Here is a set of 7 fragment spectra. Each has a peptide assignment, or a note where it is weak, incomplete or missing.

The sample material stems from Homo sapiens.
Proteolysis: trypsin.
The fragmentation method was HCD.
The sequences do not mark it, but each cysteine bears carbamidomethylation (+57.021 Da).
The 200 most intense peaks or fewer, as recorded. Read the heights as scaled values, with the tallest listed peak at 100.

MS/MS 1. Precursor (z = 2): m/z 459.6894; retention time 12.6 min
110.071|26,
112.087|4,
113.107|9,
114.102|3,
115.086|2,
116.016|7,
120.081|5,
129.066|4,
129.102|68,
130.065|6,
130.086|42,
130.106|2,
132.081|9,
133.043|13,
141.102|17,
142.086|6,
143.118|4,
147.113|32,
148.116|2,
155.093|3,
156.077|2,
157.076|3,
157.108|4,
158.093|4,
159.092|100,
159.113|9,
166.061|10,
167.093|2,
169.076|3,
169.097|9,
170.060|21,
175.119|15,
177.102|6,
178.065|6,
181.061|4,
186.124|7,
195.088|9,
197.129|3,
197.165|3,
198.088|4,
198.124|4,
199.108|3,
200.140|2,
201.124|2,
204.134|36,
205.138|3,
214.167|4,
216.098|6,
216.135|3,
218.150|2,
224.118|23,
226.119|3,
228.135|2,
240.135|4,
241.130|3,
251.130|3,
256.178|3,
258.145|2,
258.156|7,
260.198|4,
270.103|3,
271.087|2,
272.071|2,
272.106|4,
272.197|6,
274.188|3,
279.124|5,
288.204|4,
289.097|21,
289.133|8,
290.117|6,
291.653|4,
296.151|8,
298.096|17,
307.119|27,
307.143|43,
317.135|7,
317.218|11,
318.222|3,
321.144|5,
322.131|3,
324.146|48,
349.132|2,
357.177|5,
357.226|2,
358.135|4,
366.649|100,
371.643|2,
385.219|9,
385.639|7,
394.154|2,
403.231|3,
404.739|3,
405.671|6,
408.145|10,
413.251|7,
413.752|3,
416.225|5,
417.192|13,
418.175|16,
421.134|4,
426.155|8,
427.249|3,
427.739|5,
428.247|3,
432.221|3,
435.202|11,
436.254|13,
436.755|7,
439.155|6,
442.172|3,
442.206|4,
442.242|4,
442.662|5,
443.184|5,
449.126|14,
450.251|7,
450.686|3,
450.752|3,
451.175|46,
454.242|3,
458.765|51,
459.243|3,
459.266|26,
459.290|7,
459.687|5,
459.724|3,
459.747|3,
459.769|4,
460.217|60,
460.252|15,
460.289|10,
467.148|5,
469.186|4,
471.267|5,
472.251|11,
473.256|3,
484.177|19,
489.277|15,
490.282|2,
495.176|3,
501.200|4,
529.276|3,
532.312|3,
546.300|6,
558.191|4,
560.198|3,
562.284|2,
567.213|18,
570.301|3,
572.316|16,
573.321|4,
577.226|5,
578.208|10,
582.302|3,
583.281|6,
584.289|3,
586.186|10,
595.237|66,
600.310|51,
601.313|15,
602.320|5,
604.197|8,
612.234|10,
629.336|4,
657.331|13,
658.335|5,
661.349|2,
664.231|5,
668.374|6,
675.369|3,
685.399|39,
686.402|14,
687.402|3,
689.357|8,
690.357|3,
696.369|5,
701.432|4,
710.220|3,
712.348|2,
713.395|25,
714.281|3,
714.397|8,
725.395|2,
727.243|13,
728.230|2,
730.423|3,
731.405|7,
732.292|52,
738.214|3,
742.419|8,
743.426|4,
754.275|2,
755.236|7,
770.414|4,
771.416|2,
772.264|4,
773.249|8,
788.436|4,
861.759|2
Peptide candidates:
  WHCQCK	0.98
Precursor mass error: +0.7 ppm | Bond coverage: 5 of 5 | Protein match: Uromodulin (UMOD, P07911) | Location: 313-318
Fragment annotation: imm. H (110.071) | y(1)-H2O (129.102) | y(1)-NH3 (130.086) | y(1)-H2O iso1 (130.106) | imm. C(cam) (133.043) | y(1) (147.113) | y(1) iso1 (148.116) | imm. W (159.092) | int HC-CO (270.103) | int CQ (289.097) | y(2)-H2O (289.133) | y(2)-NH3 (290.117) | a(2) (296.151) | int HC (298.096) | y(2) (307.143) | b(2) (324.146) | y(5)-NH3++ (358.135) | y(5)++ (366.649) | y(3)-H2O (417.192) | y(3)-NH3 (418.175) | int HCQ (426.155) | y(3) (435.202) | int CQC (449.126) | parent-H2O++ (450.686) | parent-NH3++ (451.175) | parent++ (459.687) | b(3) (484.177) | y(4)-H2O (577.226) | y(4)-NH3 (578.208) | int HCQC (586.186) | y(4) (595.237) | b(4) (612.234) | y(5) (732.292) | b(5)-NH3 (755.236) | b(5) (772.264)

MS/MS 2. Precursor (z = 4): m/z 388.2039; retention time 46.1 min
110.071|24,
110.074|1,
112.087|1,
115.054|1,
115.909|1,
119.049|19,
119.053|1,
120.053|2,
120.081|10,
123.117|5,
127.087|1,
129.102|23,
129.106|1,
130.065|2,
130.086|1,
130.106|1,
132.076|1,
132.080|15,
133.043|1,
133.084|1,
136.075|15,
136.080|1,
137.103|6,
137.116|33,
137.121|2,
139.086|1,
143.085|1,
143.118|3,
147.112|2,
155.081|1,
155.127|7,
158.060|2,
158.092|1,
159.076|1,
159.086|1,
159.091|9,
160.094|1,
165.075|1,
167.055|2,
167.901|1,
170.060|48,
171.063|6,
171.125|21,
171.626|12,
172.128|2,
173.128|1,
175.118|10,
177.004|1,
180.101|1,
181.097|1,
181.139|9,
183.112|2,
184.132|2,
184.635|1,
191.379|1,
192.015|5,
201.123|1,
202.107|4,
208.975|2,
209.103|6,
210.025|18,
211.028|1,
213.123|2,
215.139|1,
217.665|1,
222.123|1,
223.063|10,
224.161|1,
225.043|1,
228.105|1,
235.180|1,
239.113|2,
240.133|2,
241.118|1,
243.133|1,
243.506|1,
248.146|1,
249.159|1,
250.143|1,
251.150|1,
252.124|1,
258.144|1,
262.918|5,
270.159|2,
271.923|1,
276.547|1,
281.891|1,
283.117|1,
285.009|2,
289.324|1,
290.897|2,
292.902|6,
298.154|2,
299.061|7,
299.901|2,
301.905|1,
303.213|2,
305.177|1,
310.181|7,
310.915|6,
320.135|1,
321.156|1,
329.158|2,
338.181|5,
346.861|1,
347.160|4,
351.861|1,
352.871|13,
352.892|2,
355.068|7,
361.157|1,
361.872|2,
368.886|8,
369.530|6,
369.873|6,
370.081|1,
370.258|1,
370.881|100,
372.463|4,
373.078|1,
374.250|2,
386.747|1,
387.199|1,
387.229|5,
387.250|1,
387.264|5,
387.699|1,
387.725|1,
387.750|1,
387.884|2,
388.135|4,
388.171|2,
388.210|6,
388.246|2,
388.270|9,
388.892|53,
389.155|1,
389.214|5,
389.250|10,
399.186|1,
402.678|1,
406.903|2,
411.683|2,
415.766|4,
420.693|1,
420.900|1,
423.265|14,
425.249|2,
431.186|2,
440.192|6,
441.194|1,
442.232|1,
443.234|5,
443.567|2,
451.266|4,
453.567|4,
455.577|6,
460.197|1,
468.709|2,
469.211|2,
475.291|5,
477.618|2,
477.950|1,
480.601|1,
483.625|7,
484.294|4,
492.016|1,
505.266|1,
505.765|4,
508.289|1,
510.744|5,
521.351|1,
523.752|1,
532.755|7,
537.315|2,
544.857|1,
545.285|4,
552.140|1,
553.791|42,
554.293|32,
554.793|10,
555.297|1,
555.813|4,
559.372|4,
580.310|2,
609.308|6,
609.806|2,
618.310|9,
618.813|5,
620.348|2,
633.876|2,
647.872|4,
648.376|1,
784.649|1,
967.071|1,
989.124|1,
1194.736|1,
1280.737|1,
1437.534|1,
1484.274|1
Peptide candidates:
  WKEPCRIELYR	0.99
Precursor mass error: -0.4 ppm | Bond coverage: 8 of 10 | Protein match: Insulin-like growth factor-binding protein 1 (IGFBP1, P08833) | Location: 172-182
Fragment annotation: imm. R-NH3 (112.087) | imm. C(cam) (133.043) | imm. Y (136.075) | b(2)++ (158.092) | imm. W (159.091) | imm. W iso1 (160.094) | y(1) (175.118) | b(2)-NH3 (298.154) | y(2)-NH3 (321.156) | y(2) (338.181) | y(8)+++ (369.530) | b(6)-NH3++ (420.693) | y(6)++ (425.249) | y(3) (451.266) | y(7)++ (505.266) | y(8)++ (553.791) | y(8)++ iso1 (554.293) | y(8)++ iso2 (554.793) | y(8)++ iso3 (555.297) | y(4) (580.310) | y(9)-H2O++ (609.308) | y(9)-H2O++ iso1 (609.806) | y(9)++ (618.310) | y(9)++ iso1 (618.813)

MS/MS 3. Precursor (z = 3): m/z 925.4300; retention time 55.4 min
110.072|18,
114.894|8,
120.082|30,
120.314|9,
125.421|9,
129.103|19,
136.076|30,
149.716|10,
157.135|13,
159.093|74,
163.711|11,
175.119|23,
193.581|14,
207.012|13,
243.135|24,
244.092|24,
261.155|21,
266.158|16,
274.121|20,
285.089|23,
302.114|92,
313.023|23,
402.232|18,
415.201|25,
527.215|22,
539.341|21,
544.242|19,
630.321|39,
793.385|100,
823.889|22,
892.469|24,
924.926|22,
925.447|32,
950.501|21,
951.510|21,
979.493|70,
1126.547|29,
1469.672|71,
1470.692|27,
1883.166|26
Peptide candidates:
  WDLEYLQENIGNGDFSVYSASTHK as its M+1 isotope	0.85
  something unlisted	0.15
Bond coverage: 9 of 23 | Protein match: Hypoxia-inducible factor 1-alpha inhibitor (HIF1AN, Q9NWT6) | Location: 76-99
Fragment annotation: imm. H (110.072) | imm. F (120.082) | y(1)-H2O (129.103) | imm. Y (136.076) | imm. W (159.093) | int LE (243.135) | int EN (244.092) | a(2) (274.121) | b(2) (302.114) | b(3) (415.201) | b(4) (544.242) | y(6) (630.321) | y(7) (793.385) | y(8) (892.469) | y(9) (979.493) | y(10) (1126.547) | y(14) (1469.672)

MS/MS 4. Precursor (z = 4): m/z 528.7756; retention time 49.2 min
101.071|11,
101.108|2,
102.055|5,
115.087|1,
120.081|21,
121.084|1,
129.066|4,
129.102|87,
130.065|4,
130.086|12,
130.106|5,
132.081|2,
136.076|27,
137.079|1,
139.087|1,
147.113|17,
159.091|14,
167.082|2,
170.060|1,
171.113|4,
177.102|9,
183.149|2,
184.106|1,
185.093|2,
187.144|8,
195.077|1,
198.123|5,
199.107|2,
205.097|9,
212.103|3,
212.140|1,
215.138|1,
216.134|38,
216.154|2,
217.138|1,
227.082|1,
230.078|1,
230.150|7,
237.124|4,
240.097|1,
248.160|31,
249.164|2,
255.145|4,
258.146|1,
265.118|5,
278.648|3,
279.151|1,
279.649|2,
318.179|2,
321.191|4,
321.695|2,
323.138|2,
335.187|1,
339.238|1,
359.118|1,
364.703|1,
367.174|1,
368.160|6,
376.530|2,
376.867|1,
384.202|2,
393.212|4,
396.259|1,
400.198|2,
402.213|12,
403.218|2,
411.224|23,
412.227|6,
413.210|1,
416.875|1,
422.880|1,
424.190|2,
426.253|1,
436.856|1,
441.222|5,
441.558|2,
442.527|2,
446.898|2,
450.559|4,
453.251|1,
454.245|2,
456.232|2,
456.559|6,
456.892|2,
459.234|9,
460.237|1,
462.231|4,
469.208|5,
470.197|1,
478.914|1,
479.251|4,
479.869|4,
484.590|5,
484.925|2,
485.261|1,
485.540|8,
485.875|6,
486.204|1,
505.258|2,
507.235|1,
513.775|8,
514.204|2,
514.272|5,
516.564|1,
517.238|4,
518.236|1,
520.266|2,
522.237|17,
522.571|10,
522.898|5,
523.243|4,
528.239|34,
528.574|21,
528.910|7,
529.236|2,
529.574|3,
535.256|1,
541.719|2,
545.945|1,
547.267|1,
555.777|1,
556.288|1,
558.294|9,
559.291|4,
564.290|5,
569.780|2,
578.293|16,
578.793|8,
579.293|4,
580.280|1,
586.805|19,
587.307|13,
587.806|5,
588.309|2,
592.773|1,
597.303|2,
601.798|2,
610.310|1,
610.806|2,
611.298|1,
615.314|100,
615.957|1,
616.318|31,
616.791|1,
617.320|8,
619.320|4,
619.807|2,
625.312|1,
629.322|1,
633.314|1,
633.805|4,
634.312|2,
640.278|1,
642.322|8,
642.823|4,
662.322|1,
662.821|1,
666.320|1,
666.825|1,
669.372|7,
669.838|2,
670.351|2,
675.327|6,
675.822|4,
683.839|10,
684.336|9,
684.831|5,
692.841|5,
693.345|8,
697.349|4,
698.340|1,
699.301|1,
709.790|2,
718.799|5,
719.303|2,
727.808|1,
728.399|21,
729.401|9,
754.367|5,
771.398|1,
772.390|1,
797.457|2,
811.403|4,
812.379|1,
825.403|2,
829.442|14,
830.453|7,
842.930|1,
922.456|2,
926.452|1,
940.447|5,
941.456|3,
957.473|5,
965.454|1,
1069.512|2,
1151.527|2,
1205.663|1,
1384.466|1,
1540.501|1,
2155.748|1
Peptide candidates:
  SKWGPLKDNEQTIGFYTK	0.99
Precursor mass error: +2.1 ppm | Bond coverage: 14 of 17 | Protein match: Mitogen-activated protein kinase kinase kinase 5 (MAP3K5, Q99683) | Location: 768-785
Fragment annotation: imm. Q (101.071) | imm. K (101.108) | imm. E (102.055) | imm. F (120.081) | imm. F iso1 (121.084) | y(1)-H2O (129.102) | y(1)-NH3 (130.086) | y(1)-H2O iso1 (130.106) | imm. Y (136.076) | imm. Y iso1 (137.079) | y(1) (147.113) | imm. W (159.091) | int IG (171.113) | int GF-CO (177.102) | int TI-CO (187.144) | b(2)-H2O (198.123) | b(2)-NH3 (199.107) | int GF (205.097) | int TI (215.138) | b(2) (216.134) | b(2) iso1 (217.138) | int DN (230.078) | y(2)-H2O (230.150) | int YT-CO (237.124) | y(2) (248.160) | y(2) iso1 (249.164) | int YT (265.118) | b(5)++ (278.648) | b(5)++ iso1 (279.151) | int IGF (318.179) | b(6)++ (335.187) | int PLK (339.238) | int DNE (359.118) | y(6)++ (364.703) | int GFY (368.160) | b(3)-H2O (384.202) | y(3)-H2O (393.212) | int GPLK (396.259) | b(3) (402.213) | b(3) iso1 (403.218) | y(3) (411.224) | y(3) iso1 (412.227) | b(4)-H2O (441.222) | int WGPL (454.245) | b(4) (459.234) | b(4) iso1 (460.237) | b(12)+++ (462.231) | int GFYT (469.208) | y(8)++ (479.251) | b(9)-NH3++ (505.258) | b(9)++ (513.775) | b(9)++ iso1 (514.272) | b(5) (556.288) | y(4) (558.294) | b(10)-NH3++ (569.780) | b(10)++ (578.293) | b(10)++ iso1 (578.793) | b(10)++ iso2 (579.293) | y(5)-H2O (597.303) | y(5) (615.314) | y(5) iso1 (616.318) | y(5) iso2 (617.320) | b(11)-H2O++ (633.314) | b(11)-NH3++ (633.805) | b(11)-NH3++ iso1 (634.312) | b(11)++ (642.322) | b(11)++ iso1 (642.823) | b(6) (669.372) | b(12)-H2O++ (683.839) | b(12)-H2O++ iso1 (684.336) | b(12)-H2O++ iso2 (684.831) | b(12)++ (692.841) | int PLKDNE (697.349) | y(6) (728.399) | y(6) iso1 (729.401) | y(7) (829.442) | y(9)-NH3 (1069.512)

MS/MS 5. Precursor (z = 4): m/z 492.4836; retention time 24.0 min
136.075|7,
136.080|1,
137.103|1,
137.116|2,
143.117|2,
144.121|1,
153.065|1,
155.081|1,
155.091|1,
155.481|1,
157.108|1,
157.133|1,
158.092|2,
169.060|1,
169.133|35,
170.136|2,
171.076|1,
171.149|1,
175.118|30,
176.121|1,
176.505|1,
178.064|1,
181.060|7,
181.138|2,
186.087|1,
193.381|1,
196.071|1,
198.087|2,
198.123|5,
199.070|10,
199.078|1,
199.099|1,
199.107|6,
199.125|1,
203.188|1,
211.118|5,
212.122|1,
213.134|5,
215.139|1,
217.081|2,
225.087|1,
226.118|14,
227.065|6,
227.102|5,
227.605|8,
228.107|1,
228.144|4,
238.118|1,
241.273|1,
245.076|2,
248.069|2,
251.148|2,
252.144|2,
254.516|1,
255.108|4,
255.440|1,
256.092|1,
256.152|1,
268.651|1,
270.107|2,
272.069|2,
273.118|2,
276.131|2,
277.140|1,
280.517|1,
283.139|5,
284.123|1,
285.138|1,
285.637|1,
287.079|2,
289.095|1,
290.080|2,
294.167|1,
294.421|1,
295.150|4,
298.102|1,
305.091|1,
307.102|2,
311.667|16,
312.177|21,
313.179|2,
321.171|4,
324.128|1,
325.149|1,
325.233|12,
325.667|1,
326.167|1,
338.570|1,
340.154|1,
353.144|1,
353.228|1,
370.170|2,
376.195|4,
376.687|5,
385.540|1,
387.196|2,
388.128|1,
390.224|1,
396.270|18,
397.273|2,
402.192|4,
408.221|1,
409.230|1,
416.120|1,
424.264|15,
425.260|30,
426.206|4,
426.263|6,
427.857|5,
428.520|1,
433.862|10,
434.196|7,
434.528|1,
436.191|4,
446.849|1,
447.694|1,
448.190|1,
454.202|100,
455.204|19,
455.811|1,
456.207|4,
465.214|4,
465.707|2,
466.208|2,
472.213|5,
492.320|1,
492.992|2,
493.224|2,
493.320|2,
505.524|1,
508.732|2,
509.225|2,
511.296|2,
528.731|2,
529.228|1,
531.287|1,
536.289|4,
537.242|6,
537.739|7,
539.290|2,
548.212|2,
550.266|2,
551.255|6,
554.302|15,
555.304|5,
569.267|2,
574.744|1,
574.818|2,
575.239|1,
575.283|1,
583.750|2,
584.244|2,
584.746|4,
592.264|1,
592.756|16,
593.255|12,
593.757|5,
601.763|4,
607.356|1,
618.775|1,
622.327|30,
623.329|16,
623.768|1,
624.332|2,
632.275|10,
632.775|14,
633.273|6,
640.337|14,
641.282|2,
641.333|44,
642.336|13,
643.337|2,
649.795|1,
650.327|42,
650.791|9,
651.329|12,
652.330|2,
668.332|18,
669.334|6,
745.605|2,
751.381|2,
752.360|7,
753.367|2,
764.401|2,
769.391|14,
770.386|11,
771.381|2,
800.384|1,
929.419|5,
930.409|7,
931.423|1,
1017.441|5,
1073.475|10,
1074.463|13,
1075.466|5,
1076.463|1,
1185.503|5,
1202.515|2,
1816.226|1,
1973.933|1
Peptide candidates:
  EDARPVPQ[Deamidated]GSCQSELHR	0.55
  EDARPVPQGSCQSELHR as its M+1 isotope	0.45
The extra dalton could be deamidation or an isotope peak.
Protein match: Insulin-like growth factor-binding protein 4 (IGFBP4, P22692) | Location: 164-180
Fragment annotation (top candidate): y(1)-H2O (157.108) | y(1)-NH3 (158.092) | y(1) (175.118) | y(1) iso1 (176.121) | int PQ[Deamidated]-CO (199.107) | y(3)++ (213.134) | a(2) (217.081) | b(2)-H2O (227.065) | int PQ[Deamidated] (227.102) | b(4)-H2O++ (227.605) | b(4)-H2O++ iso1 (228.107) | int AR (228.144) | b(2) (245.076) | int SC (248.069) | int LH (251.148) | y(4)-H2O++ (268.651) | b(5)-H2O++ (276.131) | int PQ[Deamidated]G (284.123) | b(5)++ (285.138) | int GSC-H2O (287.079) | int CQ (289.095) | y(2)-H2O (294.167) | y(2)-NH3 (295.150) | b(3)-H2O (298.102) | int GSC (305.091) | y(2) (312.177) | y(2) iso1 (313.179) | y(5)++ (321.171) | b(6)-H2O++ (325.667) | int VPQ[Deamidated] (326.167) | int RPV (353.228) | y(6)-H2O++ (376.195) | y(6)-NH3++ (376.687) | int ARPV (424.264) | y(3) (425.260) | y(3) iso1 (426.263) | y(11)+++ (433.862) | y(11)+++ iso1 (434.196) | y(11)+++ iso2 (434.528) | b(4)-H2O (454.202) | b(4)-H2O iso1 (455.204) | b(4)-H2O iso2 (456.207) | y(7)++ (465.214) | b(4) (472.213) | y(8)++ (508.732) | y(9)-NH3++ (528.731) | y(9)-NH3++ iso1 (529.228) | y(4)-H2O (536.289) | y(9)++ (537.242) | y(9)++ iso1 (537.739) | b(5)-H2O (551.255) | y(4) (554.302) | y(4) iso1 (555.304) | b(5) (569.267) | y(10)-H2O++ (592.756) | y(10)-H2O++ iso1 (593.255) | y(10)-H2O++ iso2 (593.757) | y(10)++ (601.763) | a(6) (640.337) | y(11)-H2O++ (641.282) | y(5) (641.333) | y(5) iso1 (642.336) | y(5) iso2 (643.337) | b(6)-H2O (650.327) | b(6)-H2O iso1 (651.329) | b(6)-H2O iso2 (652.330) | b(6) (668.332) | b(6) iso1 (669.334) | y(6)-H2O (751.381) | y(6)-NH3 (752.360) | y(6)-NH3 iso1 (753.367) | y(6) (769.391) | y(7) (929.419) | y(9) (1073.475) | y(10) (1202.515)

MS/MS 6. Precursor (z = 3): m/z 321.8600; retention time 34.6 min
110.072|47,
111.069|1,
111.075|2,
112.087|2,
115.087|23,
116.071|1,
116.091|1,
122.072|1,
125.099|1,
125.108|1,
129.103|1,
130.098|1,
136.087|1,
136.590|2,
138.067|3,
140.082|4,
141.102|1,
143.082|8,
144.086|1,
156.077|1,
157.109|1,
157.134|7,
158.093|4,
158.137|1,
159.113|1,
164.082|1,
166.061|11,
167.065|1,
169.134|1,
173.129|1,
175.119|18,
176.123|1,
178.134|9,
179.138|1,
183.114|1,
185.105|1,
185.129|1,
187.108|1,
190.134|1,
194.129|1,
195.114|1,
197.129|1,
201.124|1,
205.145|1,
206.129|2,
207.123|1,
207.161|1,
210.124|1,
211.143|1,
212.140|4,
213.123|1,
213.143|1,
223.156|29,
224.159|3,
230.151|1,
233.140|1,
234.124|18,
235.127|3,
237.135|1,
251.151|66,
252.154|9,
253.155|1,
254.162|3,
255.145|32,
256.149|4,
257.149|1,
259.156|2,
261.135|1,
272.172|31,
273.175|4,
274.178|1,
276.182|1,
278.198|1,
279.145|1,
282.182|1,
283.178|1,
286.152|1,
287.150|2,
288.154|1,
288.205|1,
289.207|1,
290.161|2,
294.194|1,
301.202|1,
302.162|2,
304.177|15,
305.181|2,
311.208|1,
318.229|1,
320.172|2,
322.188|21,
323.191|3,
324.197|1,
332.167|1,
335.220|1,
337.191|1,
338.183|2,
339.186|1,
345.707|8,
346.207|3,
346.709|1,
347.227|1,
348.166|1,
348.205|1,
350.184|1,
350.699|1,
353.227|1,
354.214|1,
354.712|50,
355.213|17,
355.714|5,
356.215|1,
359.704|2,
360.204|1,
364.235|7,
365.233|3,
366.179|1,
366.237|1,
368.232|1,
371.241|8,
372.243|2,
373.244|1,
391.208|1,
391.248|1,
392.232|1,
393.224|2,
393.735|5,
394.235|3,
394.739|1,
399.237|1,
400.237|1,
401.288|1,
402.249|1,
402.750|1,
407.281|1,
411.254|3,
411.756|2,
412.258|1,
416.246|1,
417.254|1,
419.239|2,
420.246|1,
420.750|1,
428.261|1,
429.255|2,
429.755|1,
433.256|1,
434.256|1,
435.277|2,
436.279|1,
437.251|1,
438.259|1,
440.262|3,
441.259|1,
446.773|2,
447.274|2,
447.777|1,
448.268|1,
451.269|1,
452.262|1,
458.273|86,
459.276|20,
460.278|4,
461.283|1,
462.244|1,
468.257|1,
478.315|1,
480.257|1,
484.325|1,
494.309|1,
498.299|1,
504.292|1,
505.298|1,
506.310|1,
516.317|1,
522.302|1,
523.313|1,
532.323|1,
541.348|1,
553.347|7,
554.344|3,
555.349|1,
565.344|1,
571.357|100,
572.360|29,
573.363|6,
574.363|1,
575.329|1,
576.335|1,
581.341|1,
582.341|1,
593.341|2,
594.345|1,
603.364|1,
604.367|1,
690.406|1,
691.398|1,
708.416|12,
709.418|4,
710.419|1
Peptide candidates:
  AALHLSVPR	0.90
Precursor mass error: -8.3 ppm | Bond coverage: 8 of 8 | Protein match: Glutamine amidotransferase-like class 1 domain-containing protein 3, mitochondrial (GATD3, P0DPI2) | Location: 32-40
Fragment annotation: imm. H (110.072) | imm. H iso1 (111.075) | imm. R-NH3 (112.087) | a(2) (115.087) | a(2) iso1 (116.091) | y(2)++ (136.590) | b(2) (143.082) | b(2) iso1 (144.086) | y(1)-H2O (157.109) | int AL-CO (157.134) | y(1)-NH3 (158.093) | int AL-CO iso1 (158.137) | int SV-CO (159.113) | int VP-CO (169.134) | int LS-CO (173.129) | y(1) (175.119) | y(1) iso1 (176.123) | int LS-H2O (183.114) | int AL (185.129) | int SV (187.108) | int VP (197.129) | int LS (201.124) | int LH-CO (223.156) | int LH-CO iso1 (224.159) | int LH (251.151) | int LH iso1 (252.154) | int LH iso2 (253.155) | y(2)-H2O (254.162) | y(2)-NH3 (255.145) | y(2)-NH3 iso1 (256.149) | y(2) (272.172) | y(2) iso1 (273.175) | y(2) iso2 (274.178) | int HLS-H2O (320.172) | int ALH (322.188) | int ALH iso1 (323.191) | int ALH iso2 (324.197) | int HLS (338.183) | int HLS iso1 (339.186) | y(6)-H2O++ (345.707) | y(6)-H2O++ iso1 (346.207) | y(6)-H2O++ iso2 (346.709) | y(3)-H2O (353.227) | y(3)-NH3 (354.214) | y(6)++ (354.712) | y(6)++ iso1 (355.213) | y(6)++ iso2 (355.714) | y(6)++ iso3 (356.215) | int LHL (364.235) | a(4) (365.233) | a(4) iso1 (366.237) | y(3) (371.241) | y(3) iso1 (372.243) | y(3) iso2 (373.244) | b(4) (393.224) | y(7)-H2O++ (402.249) | y(7)-H2O++ iso1 (402.750) | y(7)++ (411.254) | y(7)++ iso1 (411.756) | y(7)++ iso2 (412.258) | int HLSV (437.251) | y(4)-H2O (440.262) | y(8)++ (446.773) | y(8)++ iso1 (447.274) | y(8)++ iso2 (447.777) | int LHLS (451.269) | y(4) (458.273) | y(4) iso1 (459.276) | y(4) iso2 (460.278) | y(4) iso3 (461.283) | a(5) (478.315) | b(5) (506.310) | y(5)-H2O (553.347) | a(6) (565.344) | y(5) (571.357) | y(5) iso1 (572.360) | y(5) iso2 (573.363) | y(5) iso3 (574.363) | b(6)-H2O (575.329) | b(6)-H2O iso1 (576.335) | b(6) (593.341) | b(6) iso1 (594.345) | y(6)-H2O (690.406) | y(6) (708.416) | y(6) iso1 (709.418) | y(6) iso2 (710.419)

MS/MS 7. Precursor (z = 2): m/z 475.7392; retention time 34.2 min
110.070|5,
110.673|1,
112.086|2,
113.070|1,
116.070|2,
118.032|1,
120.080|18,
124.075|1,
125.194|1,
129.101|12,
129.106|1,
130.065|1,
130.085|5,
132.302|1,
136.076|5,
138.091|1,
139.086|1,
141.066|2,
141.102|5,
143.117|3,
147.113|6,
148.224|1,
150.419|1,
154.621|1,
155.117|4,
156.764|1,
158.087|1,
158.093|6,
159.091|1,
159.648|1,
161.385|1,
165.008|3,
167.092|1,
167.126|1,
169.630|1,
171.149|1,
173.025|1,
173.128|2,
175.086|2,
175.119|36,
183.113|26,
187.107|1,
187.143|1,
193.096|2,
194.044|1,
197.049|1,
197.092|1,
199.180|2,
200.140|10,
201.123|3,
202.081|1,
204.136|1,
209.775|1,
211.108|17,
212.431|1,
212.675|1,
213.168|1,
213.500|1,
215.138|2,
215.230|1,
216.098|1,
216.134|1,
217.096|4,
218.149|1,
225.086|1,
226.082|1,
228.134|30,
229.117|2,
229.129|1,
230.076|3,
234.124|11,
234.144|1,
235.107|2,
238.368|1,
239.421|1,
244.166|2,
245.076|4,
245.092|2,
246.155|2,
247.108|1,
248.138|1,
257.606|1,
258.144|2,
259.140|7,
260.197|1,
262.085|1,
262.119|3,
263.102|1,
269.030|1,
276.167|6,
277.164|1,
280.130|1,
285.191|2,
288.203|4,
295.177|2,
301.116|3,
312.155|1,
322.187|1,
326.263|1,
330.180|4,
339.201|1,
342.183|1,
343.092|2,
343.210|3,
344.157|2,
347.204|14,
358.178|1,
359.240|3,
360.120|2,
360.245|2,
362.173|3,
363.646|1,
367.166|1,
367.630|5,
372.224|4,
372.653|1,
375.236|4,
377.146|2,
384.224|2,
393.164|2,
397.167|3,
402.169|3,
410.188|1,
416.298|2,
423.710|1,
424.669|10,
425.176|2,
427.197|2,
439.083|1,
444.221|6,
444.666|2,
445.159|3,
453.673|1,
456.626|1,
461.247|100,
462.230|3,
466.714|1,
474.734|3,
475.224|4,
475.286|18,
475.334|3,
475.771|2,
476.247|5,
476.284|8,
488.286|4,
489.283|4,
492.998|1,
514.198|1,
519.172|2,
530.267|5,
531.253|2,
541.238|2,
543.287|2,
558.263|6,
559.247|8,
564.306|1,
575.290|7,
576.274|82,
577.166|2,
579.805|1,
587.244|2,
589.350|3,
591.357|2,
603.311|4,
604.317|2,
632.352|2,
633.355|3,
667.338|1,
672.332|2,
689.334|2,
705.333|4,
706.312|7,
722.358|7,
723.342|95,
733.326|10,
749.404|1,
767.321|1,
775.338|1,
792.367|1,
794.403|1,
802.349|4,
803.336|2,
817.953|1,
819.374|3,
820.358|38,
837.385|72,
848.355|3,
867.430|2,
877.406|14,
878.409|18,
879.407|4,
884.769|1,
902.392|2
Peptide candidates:
  INFN[Deamidated]NATR	0.90
  INFNN[Deamidated]ATR	0.10
Too few site-determining ions to place the modification firmly.
Precursor mass error: +2.2 ppm | Bond coverage: 7 of 7 | Protein match: Gamma-butyrobetaine dioxygenase (BBOX1, O75936) | Location: 289-296
Fragment annotation (top candidate): imm. R-NH3 (112.086) | imm. F (120.080) | y(1)-NH3 (158.093) | y(1) (175.119) | a(2) (200.140) | int N[Deamidated]N-CO (202.081) | b(2)-NH3 (211.108) | b(2) (228.134) | int N[Deamidated]N (230.076) | int NF-CO (234.124) | int FN[Deamidated]-CO (235.107) | y(2)-NH3 (259.140) | int NF (262.119) | int FN[Deamidated] (263.102) | y(2) (276.167) | y(5)-NH3++ (280.130) | int N[Deamidated]NA (301.116) | y(3)-NH3 (330.180) | y(3) (347.204) | b(3)-NH3 (358.178) | y(6)++ (362.173) | int NFN[Deamidated] (377.146) | y(7)-H2O++ (410.188) | y(4)-NH3 (444.221) | y(4) (461.247) | y(5)-H2O (558.263) | y(5)-NH3 (559.247) | y(5) (576.274) | b(5)-NH3 (587.244) | y(6)-H2O (705.333) | y(6)-NH3 (706.312) | y(6) (723.342) | y(7)-H2O (819.374) | y(7)-NH3 (820.358) | y(7) (837.385)